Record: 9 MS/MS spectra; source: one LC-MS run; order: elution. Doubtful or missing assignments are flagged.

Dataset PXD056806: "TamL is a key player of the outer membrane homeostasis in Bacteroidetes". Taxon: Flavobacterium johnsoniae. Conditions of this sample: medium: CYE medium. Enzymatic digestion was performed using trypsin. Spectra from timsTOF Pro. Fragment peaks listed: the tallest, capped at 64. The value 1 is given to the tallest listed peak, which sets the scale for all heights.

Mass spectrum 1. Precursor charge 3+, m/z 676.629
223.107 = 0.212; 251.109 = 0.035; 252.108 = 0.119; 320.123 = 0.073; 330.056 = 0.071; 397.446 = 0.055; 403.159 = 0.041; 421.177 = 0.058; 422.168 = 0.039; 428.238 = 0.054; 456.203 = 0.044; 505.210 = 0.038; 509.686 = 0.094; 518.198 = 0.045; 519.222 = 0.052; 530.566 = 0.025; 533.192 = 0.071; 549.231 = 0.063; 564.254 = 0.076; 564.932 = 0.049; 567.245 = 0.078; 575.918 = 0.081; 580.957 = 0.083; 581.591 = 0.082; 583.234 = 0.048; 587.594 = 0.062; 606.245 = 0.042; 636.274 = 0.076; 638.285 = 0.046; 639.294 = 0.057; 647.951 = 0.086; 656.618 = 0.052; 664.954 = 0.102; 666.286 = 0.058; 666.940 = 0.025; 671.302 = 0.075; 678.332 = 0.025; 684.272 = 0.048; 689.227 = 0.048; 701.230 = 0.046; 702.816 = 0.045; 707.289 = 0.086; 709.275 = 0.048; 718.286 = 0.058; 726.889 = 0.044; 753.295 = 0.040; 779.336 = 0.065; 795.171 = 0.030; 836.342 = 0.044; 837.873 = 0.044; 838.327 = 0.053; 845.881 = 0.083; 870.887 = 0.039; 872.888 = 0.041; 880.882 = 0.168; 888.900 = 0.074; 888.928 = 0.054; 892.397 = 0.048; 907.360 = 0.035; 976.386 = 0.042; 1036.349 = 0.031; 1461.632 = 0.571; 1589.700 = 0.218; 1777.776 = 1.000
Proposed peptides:
1. SYSTQGQ(+0.98)NSTYDYSNRR - 0.80
2. SYSTQGQN(+0.98)STYDYSNRR - 0.05
The site of the modification is ambiguous.
Observed mass: 2026.865 Da
Marked peaks, taking the likeliest candidate:
1777.776  y15
1461.632  y12
1589.700  y13
223.107  a2
880.882  y15-NH3++
845.881  y14++
567.245  b5
564.254  y14+++
320.123  b3-H2O
549.231  b5-H2O
421.177  b4-H2O
428.238  y3-NH3
638.285  y10++
702.816  y11++
606.245  b6-H2O
753.295  b7
678.332  y5-NH3

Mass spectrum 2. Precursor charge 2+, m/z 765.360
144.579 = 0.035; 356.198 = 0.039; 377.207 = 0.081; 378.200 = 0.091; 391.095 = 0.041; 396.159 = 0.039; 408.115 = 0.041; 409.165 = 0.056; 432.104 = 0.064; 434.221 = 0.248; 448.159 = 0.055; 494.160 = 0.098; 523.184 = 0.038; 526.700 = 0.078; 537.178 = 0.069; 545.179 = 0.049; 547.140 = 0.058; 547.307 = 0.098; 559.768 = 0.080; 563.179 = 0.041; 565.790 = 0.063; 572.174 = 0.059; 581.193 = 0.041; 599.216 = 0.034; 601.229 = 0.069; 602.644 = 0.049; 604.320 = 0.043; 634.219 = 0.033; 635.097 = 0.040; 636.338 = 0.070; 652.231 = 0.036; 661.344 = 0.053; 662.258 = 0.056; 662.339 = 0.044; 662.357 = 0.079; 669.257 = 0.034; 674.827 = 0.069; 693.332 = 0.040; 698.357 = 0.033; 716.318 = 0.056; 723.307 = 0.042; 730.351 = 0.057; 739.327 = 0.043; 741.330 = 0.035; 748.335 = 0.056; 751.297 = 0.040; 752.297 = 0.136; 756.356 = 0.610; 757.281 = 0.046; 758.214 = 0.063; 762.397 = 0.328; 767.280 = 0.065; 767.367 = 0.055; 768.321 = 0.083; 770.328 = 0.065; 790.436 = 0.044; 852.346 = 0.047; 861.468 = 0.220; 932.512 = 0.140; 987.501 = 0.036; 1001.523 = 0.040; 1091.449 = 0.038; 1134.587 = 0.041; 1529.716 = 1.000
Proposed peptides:
1. QD(-18.01)GNNSAVTGGIGTEK - 0.75
2. QDGNNS(-18.01)AVTGGIGTEK - 0.10
The site of the modification is ambiguous.
Observed mass: 1528.705 Da
Marked peaks, taking the likeliest candidate:
1529.716  p
756.356  p-H2O++
762.397  y8
434.221  y4
861.468  y9
932.512  y10
494.160  b5-NH3
547.307  y5
768.321  b8
377.207  y3
661.344  y7
852.346  b9-NH3
604.320  y6
581.193  b6-NH3
751.297  b8-NH3
1001.523  y11-H2O
652.231  b7-NH3
669.257  b7

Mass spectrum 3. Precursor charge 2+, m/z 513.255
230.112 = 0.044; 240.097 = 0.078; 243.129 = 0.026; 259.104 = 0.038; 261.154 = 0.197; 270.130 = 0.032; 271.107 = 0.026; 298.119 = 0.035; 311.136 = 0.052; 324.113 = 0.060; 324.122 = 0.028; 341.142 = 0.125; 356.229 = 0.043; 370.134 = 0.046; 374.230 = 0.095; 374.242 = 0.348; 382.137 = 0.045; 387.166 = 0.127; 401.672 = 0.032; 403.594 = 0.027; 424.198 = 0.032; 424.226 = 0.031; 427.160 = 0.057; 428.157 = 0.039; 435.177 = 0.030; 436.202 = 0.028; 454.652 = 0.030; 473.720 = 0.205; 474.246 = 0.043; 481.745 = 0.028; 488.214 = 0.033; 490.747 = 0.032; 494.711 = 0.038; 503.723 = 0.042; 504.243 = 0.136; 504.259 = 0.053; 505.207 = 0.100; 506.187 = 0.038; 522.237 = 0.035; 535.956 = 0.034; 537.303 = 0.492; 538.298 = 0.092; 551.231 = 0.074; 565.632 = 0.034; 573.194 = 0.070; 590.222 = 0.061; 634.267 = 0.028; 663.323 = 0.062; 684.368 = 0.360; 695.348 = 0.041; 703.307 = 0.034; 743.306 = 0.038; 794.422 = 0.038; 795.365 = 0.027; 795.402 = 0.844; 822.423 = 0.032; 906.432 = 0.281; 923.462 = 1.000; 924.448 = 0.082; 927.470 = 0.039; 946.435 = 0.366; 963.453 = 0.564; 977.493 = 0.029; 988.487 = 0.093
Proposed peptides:
1. TEQ(-17.03)FYLGGK - 0.35
Observed mass: 1024.495 Da
Marked peaks:
795.402  y7
537.303  y5
684.368  y6
374.242  y4
906.432  y8-H2O
261.154  y3
504.243  p-H2O++
924.448  y8
356.229  y4-H2O
424.226  internal FYL
324.122  b3-H2O

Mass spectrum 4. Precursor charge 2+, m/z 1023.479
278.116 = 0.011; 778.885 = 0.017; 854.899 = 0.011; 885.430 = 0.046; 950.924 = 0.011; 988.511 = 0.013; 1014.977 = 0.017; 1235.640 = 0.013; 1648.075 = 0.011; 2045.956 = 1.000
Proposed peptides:
1. YNPDTGYLN(+0.98)GEQYNIRK - 0.30
2. YNPDTGYLNGEQYN(+0.98)IRK - 0.15
3. YNPDTGYLNGEQ(+0.98)YNIRK - 0.10
The site of the modification is ambiguous.
Observed mass: 2044.943 Da
Marked peaks, taking the likeliest candidate:
2045.956  p
1014.977  p-NH3++
778.885  y13++
1235.640  y10
278.116  b2

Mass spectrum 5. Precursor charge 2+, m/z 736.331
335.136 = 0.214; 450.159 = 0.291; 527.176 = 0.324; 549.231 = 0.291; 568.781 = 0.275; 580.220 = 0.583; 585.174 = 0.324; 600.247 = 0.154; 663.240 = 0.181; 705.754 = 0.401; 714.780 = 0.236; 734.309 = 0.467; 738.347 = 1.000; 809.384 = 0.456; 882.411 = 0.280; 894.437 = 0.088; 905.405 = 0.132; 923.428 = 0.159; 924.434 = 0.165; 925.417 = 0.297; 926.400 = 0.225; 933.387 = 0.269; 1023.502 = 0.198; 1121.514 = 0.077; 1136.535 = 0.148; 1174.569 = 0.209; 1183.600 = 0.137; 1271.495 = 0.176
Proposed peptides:
1. N(+0.98)GYNVNAEESAFR - 0.55
Observed mass: 1470.647 Da
Marked peaks:
738.347  y6
734.309  b7
809.384  y7
450.159  b4
549.231  b5
568.781  y10++
335.136  internal GYN
924.434  y8 M+1
923.428  y8
1136.535  y10
905.405  y8-H2O

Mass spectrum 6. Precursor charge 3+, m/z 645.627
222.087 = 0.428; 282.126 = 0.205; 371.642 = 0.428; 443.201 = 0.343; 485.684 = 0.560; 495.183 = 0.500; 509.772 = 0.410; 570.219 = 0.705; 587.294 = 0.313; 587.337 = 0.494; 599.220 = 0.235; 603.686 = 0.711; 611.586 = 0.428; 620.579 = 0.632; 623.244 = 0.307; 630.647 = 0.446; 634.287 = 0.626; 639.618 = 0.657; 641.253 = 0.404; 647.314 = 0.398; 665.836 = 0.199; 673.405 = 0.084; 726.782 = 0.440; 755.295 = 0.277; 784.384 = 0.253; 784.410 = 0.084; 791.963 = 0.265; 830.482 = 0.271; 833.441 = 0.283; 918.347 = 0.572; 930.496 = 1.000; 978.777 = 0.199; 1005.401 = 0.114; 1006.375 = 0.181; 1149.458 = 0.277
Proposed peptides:
1. THEN(+0.98)SANYSPFVPVDEK - 0.80
Observed mass: 1933.859 Da
Marked peaks:
930.496  y8
570.219  b5
639.618  p-H2O+++
918.347  b8
641.253  b6
587.294  y5
623.244  b6-H2O
833.441  y7
755.295  b7
1005.401  b9

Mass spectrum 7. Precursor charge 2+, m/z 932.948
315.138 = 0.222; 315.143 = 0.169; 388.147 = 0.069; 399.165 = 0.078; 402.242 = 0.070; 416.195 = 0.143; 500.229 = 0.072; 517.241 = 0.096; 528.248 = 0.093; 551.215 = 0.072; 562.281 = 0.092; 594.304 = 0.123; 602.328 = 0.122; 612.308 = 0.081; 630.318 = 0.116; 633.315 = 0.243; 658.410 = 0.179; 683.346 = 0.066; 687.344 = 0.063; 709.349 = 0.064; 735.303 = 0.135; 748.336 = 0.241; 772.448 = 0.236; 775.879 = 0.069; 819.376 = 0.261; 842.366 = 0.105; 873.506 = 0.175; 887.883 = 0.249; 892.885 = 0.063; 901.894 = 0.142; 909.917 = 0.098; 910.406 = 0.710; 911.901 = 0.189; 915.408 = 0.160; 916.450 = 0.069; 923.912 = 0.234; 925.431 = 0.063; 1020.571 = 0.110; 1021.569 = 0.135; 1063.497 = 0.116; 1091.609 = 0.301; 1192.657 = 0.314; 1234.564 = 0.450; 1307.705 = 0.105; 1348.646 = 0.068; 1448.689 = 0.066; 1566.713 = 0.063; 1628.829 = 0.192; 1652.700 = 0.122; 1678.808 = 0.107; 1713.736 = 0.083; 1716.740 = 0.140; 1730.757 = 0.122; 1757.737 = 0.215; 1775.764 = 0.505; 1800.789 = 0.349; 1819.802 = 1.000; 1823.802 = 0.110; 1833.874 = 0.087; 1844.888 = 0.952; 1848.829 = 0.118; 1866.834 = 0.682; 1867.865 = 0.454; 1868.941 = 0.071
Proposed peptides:
1. WQTTIGNMLADAC(+57.02)VQR with an M+1 precursor - 0.99
Mods: carbamidomethylation on C13
Formula: C78H126N24O25S2
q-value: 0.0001
Observed mass: 1863.881 Da (M+1 peak)
Marked peaks:
1234.564  y11
819.376  y7
633.315  y5
748.336  y6
315.143  b2
915.408  b8-NH3
416.195  b3
602.328  a5
630.318  b5
1063.497  y9
517.241  b4
562.281  y4
612.308  b5-H2O
399.165  b3-NH3
402.242  y3
1448.689  y13
687.344  b6

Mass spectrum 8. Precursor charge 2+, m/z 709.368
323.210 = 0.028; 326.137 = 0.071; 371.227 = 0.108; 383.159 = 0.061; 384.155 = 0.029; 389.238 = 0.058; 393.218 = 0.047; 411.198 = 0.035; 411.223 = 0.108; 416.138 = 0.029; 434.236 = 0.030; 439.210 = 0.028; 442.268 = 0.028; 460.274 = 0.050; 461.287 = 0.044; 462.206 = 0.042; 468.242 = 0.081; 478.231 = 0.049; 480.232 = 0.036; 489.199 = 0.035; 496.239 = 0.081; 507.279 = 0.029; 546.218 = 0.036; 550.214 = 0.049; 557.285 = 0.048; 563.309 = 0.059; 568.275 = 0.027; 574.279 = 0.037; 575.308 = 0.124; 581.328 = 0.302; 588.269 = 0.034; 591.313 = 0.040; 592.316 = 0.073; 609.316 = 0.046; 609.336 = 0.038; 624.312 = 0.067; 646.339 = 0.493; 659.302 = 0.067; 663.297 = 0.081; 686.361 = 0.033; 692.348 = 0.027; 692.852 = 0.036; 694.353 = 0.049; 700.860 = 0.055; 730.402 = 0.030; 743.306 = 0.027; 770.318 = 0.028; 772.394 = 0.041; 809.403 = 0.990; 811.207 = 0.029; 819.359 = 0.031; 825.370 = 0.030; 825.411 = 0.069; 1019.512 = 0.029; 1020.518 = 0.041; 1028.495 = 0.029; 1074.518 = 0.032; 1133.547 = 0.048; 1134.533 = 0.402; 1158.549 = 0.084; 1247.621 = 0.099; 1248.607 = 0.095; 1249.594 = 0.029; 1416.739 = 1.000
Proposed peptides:
1. GLLN(-17.03)DIYADAEIK - 0.75
Observed mass: 1416.721 Da
Marked peaks:
809.403  y7
646.339  y6
1134.533  y10
581.328  a6
575.308  y5
371.227  y3-H2O
1247.621  y11
1158.549  b11
468.242  a5
496.239  b5
326.137  internal LN(-17.03)D
825.411  b8-H2O
624.312  y11++
389.238  y3
700.860  p-NH3++
460.274  y4
478.231  b5-H2O
557.285  y5-H2O
609.316  b6
772.394  b7
591.313  b6-H2O
489.199  internal N(-17.03)DIY
1019.512  y9-H2O
442.268  y4-H2O

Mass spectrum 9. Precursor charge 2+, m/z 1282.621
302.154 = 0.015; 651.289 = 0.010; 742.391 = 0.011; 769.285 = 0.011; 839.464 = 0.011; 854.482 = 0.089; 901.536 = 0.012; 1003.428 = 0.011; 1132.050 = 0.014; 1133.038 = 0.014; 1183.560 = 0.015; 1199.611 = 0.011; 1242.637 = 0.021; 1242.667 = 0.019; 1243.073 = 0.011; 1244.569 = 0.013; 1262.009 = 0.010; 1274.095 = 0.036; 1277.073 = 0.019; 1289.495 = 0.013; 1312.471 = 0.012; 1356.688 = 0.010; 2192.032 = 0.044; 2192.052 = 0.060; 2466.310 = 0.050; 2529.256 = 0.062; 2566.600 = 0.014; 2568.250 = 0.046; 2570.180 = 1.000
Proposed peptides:
1. GMLAPGITLPGSFGQSAAQTN(+0.98)SGNMR - 0.15
2. GMLAPGITLPGSFGQSAAQTNSGN(+0.98)MR - 0.15
3. GMLAPGITLPGSFGQSAAQ(+0.98)TNSGNMR - 0.10
4. GMLAPGITLPGSFGQ(+0.98)SAAQTNSGNMR - 0.10
The site of the modification is ambiguous.
Observed mass: 2563.227 Da
Marked peaks, taking the likeliest candidate:
854.482  b9
2192.032  y22
1274.095  p-NH3++
1242.667  b13
302.154  b3
1132.050  y23++